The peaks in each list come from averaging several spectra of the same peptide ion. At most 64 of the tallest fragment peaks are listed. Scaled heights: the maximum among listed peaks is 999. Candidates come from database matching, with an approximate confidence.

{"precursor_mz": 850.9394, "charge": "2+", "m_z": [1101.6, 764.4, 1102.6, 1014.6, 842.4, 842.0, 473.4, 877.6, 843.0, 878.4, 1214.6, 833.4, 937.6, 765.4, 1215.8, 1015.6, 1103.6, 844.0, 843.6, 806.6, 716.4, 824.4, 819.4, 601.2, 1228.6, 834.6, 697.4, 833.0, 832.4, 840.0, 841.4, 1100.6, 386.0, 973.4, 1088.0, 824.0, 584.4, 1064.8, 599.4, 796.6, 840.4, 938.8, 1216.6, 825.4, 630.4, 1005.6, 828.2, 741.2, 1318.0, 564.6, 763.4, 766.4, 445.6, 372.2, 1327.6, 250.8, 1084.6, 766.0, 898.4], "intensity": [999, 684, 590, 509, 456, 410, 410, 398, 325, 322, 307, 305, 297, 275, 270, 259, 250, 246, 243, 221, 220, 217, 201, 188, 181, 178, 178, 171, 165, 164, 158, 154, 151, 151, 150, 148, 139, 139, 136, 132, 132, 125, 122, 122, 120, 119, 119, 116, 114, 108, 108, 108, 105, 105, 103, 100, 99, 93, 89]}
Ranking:
1. SSQALLSHLYQSPNR 99%
Mods: none
Formula: C73H117N23O24
Calculated monoisotopic mass: 1699.8642 Da
Intensity explained: 50%
Bond coverage: 8 of 14
Order not shown by the fragments: S1-A4, S12-R15
Interpreted peaks:
m/z 473.4: y4+
m/z 584.4: y5-NH3+
m/z 601.2: y5+
m/z 764.4: y6+
m/z 765.4: y6+ isotope
m/z 806.6: b8-H2O+
m/z 824.4: b8+
m/z 825.4: b8+ isotope
m/z 842.4: precursor-H2O++
m/z 877.6: y7+
m/z 937.6: b9+
m/z 1014.6: y8+
m/z 1015.6: y8+ isotope
m/z 1084.6: y9-NH3+
m/z 1100.6: b10+
m/z 1101.6: y9+
m/z 1102.6: y9+ isotope
m/z 1214.6: y10+
m/z 1228.6: b11+
m/z 1327.6: y11+

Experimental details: Organism: Danio rerio. Fragmentation: CID. MS2 resolution: low (0.5 m/z tolerance).